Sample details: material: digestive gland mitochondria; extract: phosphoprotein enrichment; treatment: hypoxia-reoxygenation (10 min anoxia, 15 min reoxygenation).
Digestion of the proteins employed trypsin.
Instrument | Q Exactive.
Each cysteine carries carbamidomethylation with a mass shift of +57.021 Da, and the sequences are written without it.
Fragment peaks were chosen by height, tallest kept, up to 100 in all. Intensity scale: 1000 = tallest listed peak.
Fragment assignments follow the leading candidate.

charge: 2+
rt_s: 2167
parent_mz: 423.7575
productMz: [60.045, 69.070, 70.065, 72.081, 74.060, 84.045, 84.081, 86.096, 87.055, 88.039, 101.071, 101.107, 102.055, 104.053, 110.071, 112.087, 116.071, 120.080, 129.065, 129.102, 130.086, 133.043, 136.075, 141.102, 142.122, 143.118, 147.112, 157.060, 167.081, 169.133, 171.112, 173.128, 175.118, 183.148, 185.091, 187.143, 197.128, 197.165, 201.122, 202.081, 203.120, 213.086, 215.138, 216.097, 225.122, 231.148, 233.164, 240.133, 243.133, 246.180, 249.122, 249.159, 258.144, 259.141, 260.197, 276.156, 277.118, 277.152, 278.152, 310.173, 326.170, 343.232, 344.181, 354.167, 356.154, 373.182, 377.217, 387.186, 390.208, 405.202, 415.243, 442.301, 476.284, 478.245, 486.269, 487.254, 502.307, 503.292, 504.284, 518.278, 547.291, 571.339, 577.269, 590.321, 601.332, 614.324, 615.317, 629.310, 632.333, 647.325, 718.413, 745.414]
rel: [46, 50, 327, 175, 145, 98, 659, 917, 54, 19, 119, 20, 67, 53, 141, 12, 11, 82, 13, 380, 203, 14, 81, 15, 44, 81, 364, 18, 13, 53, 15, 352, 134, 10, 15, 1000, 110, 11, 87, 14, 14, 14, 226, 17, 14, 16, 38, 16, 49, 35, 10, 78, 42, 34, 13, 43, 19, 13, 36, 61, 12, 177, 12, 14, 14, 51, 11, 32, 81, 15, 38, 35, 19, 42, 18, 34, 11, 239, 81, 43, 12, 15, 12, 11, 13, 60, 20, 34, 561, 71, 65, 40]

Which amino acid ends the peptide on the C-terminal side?
K, lysine.

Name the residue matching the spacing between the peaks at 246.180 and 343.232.
Here the gap is 97.052, a match for proline (P) with its residue mass of 97.053.

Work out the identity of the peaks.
[(70.065, "imm P"), (72.081, "imm V"), (84.045, "imm E-H2O"), (84.081, "imm K-NH3"), (101.107, "a(1)"), (102.055, "imm E"), (120.080, "imm F"), (129.102, "y(1)-H2O"), (130.086, "y(1)-NH3"), (147.112, "y(1)"), (246.180, "y(2)"), (259.141, "b(2)-NH3"), (343.232, "y(3)"), (377.217, "a(3)"), (415.243, "prec-NH3^2+"), (442.301, "y(4)"), (476.284, "a(4)"), (486.269, "b(4)-H2O"), (487.254, "b(4)-NH3"), (504.284, "b(4)"), (571.339, "y(5)"), (601.332, "b(5)"), (718.413, "y(6)")]

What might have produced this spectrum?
{"KFEVPVK": 0.99}
Further peaks fit a co-eluting peptide: TLEINTR, 2+, precursor 423.74. Ions: y(1) 175.118, b(2) 215.138, b(3) 344.181, y(3) 390.208, y(4) 503.292, y(5) 632.333, y(6) 745.414